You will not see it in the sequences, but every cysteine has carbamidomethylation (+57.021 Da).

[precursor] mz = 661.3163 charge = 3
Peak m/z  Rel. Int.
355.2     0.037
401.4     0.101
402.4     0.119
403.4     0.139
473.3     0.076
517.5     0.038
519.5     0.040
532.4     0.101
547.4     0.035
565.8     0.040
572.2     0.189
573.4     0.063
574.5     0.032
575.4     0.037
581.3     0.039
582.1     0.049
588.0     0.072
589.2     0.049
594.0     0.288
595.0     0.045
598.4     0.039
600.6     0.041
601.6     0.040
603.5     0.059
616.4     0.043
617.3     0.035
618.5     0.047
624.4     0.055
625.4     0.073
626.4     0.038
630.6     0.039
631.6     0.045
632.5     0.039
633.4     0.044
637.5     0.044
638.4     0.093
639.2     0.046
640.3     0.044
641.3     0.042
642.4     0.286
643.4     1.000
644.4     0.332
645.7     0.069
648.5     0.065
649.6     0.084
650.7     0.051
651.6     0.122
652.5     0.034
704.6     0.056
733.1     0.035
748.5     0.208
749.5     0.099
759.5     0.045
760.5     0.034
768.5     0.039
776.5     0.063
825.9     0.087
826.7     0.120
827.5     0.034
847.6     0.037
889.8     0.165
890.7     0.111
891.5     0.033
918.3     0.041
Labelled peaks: y4 519.5, y5 648.5, y6 776.5, y13²⁺ 825.9, y14³⁺ 594.0, b13³⁺ 532.4, y7 or y14²⁺ 889.8
Call: AMKDEEKMELQEMQLK isolated at M+1
Confidence in the match: possible
Precursor neutral mass: 1980.927 Da (M+1 peak)

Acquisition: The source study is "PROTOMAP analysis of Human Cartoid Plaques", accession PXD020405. The sample material stems from Homo sapiens. Experimental condition: material: carotid atherosclerotic plaque tissue; clinical group: carotid atherosclerosis; method: SDS-PAGE in-gel tryptic digest, label-free LC-MS/MS; fraction: gel band 14. Enzyme: trypsin. Precursors were fragmented using CID. Fragments were measured at unit resolution, so match them within 0.5 m/z.